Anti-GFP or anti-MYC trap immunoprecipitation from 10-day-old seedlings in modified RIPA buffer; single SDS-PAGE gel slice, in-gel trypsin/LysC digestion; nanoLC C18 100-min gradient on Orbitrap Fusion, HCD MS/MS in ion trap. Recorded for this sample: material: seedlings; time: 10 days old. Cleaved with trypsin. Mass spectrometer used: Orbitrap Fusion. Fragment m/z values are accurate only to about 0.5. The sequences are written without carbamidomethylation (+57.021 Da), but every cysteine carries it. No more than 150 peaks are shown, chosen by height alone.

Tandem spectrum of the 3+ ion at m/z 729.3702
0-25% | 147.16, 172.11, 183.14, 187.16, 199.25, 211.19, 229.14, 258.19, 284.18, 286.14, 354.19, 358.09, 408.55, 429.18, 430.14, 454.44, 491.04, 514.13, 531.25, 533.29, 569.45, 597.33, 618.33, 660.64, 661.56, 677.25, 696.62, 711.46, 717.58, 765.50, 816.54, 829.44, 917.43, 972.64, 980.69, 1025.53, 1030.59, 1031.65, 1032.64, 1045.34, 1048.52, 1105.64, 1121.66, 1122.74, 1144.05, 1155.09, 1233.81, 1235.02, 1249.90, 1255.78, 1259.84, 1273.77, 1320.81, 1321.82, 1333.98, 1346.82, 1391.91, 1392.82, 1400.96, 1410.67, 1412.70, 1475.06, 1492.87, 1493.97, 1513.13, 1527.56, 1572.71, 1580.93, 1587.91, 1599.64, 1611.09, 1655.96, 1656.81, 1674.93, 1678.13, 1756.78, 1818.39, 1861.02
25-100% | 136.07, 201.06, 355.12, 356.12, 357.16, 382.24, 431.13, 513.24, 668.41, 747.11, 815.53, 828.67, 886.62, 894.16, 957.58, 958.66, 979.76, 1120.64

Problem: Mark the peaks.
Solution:
mz,ion
147.16,y1 +K
284.18,y2 +H
199.25,y3++ +I
597.33,y5 +SL
668.41,y6 +A
815.53,y7 +F
408.55,y7++
886.62,y8 +A
957.58,y9 +A
1120.64,y10 +Y
1233.81,y11 +L
1320.81,y12 +S
1391.91,y13 +A
696.62,y13++
1492.87,y14 +T
747.11,y14++
1655.96,y15 +Y
828.67,y15++
894.16,y16++ +M
979.76,y18++ +GN
229.14,b2 +EV
286.14,b3 +G
531.25,b5 +NM
211.19,b2-H2O
382.24,b4-H2O
513.24,b5-H2O
1048.52,b10-H2O
201.06,a2
258.19,a3
677.25,b6-NH3 or b13-H2O++
136.07,immonium Y
958.66,y9 iso1
1121.66,y10 iso1
1321.82,y12 iso1
1392.82,y13 iso1
1656.81,y15 iso1

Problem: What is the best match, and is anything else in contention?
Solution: EVGNMYTASLYAAFASLIHK
Conf.: 99%

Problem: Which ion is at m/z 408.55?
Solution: The ion observed at m/z 408.55 is y7++. It represents the last 7 residues (FASLIHK), charge 2+.